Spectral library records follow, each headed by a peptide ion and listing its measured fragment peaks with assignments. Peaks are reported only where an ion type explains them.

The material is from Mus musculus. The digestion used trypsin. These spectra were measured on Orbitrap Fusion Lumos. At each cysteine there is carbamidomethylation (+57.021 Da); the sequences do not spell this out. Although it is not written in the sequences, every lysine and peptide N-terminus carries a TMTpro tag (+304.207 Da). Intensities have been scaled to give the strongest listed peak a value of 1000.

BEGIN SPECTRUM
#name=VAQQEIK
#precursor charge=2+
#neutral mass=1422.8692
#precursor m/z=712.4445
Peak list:
101.071; 50 "Imm-Q" | 200.104; 70 "internal AQ" | 258.110; 60 "internal QE" | 305.216; 521 "tag ion"
328.164; 52 "internal AQQ" | 376.291; 533 "a1" | 386.168; 44 "internal QQE" | 404.285; 1000 "b1"
451.323; 789 "y1" | 457.204; 97 "internal AQQE" | 475.322; 524 "b2" | 564.407; 424 "y2"
603.382; 476 "b3" | 675.443; 69 "y3-H2O" | 693.450; 366 "y3" | 703.448; 114 "a4"
731.440; 385 "b4" | 803.491; 45 "y4-H2O" | 804.479; 140 "y4-NH3" | 821.509; 259 "y4"
832.489; 142 "a5" | 860.484; 798 "b5" | 931.560; 50 "y5-H2O" | 932.541; 94 "y5-NH3"
945.568; 76 "a6" | 949.565; 135 "y5" | 973.570; 287 "b6" | 1020.601; 391 "y6"
END SPECTRUM
Estimated confidence: very high